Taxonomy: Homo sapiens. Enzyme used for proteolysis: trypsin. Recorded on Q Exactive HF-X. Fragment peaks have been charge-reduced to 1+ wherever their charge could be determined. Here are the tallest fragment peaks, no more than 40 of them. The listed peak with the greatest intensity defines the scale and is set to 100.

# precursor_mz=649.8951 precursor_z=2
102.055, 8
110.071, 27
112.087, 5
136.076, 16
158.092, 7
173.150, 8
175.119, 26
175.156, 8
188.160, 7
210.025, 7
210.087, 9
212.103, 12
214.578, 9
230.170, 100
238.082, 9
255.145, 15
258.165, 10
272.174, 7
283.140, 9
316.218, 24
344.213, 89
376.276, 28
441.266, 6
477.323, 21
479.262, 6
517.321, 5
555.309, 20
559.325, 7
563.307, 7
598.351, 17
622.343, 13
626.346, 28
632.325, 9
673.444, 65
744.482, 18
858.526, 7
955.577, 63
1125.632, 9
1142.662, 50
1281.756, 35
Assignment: (+229.16)-NPNAPVTK(+229.16) - near certain
Modifications: a TMT 6/10/11-plex tag on the N-terminus and a TMT 6/10/11-plex tag on K8; Molecular formula: C52[13C]8H101N13[15N]2O16; Calculated monoisotopic mass: 1297.7760 Da; Error: -0.3 ppm; Intensity explained: 62%; Bond coverage: 6 of 7; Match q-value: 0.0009; From protein: Pleckstrin homology domain-containing family A member 6 (PLEKHA6, Q9Y2H5); Protein's organism: Homo sapiens; Residues the ladder does not order: P5-V6
Explained peaks:
mz,ion
212.103,PN internal
230.170,intact tag
283.140,PNA internal
316.218,a1
344.213,b1
376.276,y1
441.266,b2
477.323,y2
479.262,PNAPV internal
555.309,b3
598.351,a4
626.346,b4
673.444,y4
744.482,y5
858.526,y6
955.577,y7